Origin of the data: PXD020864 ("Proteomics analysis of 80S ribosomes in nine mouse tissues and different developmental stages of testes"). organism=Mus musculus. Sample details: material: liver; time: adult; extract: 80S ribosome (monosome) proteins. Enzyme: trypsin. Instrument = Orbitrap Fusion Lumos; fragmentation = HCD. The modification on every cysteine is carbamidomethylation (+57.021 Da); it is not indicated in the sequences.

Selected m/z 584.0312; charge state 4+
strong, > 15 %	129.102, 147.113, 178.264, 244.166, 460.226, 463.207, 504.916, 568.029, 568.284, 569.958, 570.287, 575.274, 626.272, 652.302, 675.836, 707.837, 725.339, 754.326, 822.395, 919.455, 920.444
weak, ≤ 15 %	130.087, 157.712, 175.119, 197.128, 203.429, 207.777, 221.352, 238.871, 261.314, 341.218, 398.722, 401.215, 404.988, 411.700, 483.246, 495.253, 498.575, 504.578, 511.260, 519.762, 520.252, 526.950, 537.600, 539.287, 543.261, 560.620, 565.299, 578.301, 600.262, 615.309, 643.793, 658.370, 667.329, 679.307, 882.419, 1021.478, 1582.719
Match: RPMGQM(ox)RPDNSKPPVYGACR
Confidence: 0.90
Runners-up: RPM(ox)GQMRPDNSKPPVYGACR (confidence 0.05)
The doubt is over which residue is modified.
Formula: C96H157N33O29S3 | Calculated mass: 2332.0987 Da | Matched intensity: 46% | Protein's organism: Mus musculus | Observed mass: 2332.096 Da | Stretches of unproven order: R1-Q5, M6-S11, G17-C19
Identified fragments (top candidate): {"y8++": 460.226, "b12++": 707.837, "y7+": 822.395, "y5+": 626.272, "parent-CH4SO++++": 568.029, "b5+": 570.287, "y8+": 919.455, "parent-CH4SO++++ isotope": 568.284, "y4+": 463.207, "b15+++": 569.958, "b13+++ isotope": 504.916, "y6+": 725.339, "b11++": 643.793, "y1+": 175.119, "b13+++": 504.578, "y15++": 882.419, "y7++": 411.700, "PV internal": 197.128}